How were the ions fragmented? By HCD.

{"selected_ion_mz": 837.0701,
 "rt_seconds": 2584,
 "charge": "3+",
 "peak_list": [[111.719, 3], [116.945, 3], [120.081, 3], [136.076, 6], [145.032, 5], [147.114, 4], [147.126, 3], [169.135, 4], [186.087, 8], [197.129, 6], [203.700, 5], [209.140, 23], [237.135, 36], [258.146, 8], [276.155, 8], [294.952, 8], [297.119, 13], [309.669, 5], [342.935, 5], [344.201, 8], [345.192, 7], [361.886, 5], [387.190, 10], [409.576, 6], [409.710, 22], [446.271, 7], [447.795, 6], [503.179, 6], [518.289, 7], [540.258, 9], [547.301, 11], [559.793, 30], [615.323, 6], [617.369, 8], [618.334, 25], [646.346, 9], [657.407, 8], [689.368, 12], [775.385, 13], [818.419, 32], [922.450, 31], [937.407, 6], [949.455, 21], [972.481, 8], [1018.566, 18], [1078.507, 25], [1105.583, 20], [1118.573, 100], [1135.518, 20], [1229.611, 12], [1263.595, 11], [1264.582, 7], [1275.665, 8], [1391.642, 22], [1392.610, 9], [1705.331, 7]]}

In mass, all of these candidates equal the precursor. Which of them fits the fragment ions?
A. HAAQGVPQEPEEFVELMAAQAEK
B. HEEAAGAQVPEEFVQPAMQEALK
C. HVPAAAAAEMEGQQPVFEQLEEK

C, i.e. HVPAAAAAEMEGQQPVFEQLEEK. For the b and y ions, the match counts are 2 for A, 2 for B and 21 for C.

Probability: 99%
Interpreted peaks: Imm-F (120.08); y1 (147.11); internal VP-CO (169.14); internal GQ (186.09); internal VP (197.13); a2 (209.14); b2 (237.14); y2-H2O (258.15); y2 (276.16); b7(2+) (309.67); b8(2+) (345.19); y3-H2O (387.19); b9(2+) (409.71); y4 (518.29); b6 (547.30); y9(2+) (559.79); b7 (618.33); y5 (646.35); b8 (689.37); y6 (775.39); b9 (818.42); y7 (922.45); b10 (949.46); b11 (1078.51); y9 (1118.57); b12 (1135.52); y10-NH3 (1229.61); b13 (1263.60); b14 (1391.64)